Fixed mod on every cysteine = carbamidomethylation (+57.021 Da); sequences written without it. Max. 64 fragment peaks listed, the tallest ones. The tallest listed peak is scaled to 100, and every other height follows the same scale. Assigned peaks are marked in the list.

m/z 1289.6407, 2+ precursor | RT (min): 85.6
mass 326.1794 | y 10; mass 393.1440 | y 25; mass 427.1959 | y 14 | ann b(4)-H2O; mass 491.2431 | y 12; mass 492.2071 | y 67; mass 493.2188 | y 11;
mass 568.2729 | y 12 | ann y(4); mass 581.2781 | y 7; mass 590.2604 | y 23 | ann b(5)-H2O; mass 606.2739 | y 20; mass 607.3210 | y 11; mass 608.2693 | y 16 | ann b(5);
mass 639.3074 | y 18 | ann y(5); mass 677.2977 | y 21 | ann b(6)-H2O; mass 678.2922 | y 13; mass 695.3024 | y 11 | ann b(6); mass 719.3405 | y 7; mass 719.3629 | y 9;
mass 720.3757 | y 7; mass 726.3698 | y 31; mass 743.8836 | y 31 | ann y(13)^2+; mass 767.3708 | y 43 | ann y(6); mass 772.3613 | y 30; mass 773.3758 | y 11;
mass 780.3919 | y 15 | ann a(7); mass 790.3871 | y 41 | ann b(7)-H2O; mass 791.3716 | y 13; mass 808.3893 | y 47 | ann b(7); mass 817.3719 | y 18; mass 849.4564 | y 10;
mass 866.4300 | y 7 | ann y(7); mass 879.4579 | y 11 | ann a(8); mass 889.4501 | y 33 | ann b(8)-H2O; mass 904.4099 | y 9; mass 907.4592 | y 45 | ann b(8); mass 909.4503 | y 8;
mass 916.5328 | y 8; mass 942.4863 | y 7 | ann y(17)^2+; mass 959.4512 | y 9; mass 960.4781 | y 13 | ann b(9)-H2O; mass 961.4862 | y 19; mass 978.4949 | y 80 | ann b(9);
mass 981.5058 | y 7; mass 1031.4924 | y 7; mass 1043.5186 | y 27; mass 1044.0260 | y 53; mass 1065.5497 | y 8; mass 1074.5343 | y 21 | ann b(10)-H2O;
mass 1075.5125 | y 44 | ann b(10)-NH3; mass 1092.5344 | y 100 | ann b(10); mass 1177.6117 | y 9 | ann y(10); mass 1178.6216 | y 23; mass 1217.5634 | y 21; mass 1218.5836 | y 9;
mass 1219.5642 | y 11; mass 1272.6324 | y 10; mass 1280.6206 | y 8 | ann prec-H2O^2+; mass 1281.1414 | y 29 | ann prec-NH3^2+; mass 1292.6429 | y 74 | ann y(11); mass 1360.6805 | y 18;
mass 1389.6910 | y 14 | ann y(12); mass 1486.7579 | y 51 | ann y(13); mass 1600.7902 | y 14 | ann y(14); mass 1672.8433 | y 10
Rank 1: EPAFYSLVANPPDPTLVQATYQR[Deamidated]
Match confidence: 60%
Other candidates: EPAFYSLVANPPDPTLVQATYQ[Deamidated]R 40%
Protein match: Uncharacterized protein (EDS130_LOCUS35121, A0A816CDI1); Position in protein: 244-266; Measured neutral mass: 2577.267 Da

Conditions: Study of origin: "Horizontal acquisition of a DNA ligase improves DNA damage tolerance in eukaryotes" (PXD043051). The biological material was derived from Adineta vaga. Experimental condition: material: whole animal soluble protein extract. The digesting enzyme was trypsin. Tandem mass spectra were obtained on timsTOF Pro.